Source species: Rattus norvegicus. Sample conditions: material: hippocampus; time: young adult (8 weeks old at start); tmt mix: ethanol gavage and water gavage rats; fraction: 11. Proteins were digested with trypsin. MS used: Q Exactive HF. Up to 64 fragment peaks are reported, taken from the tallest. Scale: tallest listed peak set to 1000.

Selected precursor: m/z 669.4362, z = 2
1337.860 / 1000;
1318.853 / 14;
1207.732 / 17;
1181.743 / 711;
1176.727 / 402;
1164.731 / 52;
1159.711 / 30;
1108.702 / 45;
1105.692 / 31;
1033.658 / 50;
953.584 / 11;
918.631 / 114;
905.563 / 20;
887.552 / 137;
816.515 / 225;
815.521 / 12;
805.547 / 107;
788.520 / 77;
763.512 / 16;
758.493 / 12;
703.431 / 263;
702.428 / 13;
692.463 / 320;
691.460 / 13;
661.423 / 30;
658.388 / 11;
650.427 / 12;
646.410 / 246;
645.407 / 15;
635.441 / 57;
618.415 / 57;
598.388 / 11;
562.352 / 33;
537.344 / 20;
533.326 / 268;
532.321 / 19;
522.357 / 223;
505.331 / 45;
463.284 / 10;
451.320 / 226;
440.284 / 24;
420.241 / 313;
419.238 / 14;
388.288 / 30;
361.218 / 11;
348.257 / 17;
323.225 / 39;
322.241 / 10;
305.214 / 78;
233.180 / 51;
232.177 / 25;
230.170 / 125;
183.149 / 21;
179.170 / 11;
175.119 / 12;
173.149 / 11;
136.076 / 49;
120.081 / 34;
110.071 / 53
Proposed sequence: (+304.21)-DLIGIAK(+304.21), 99%
Monoisotopic mass: 1336.8575 Da
Precursor error: +0.2 ppm
Share of listed intensity explained: 64%
Cleavages seen: 6 of 6
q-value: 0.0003
From protein: Probable ATP-dependent RNA helicase DDX46 (Ddx46, Q62780)
Residues: 411-417
Residues the ladder does not order: none
Ions assigned:
1337.860 → p
692.463 → y(4)
420.241 → b(1)
533.326 → b(2)
703.431 → b(4)
646.410 → b(3)
451.320 → y(1)
816.515 → b(5)
522.357 → y(2)
887.552 → b(6)
918.631 → y(6)
805.547 → y(5)
305.214 → tag ion
788.520 → y(5)-NH3
618.415 → a(3)
635.441 → y(3)
505.331 → a(2)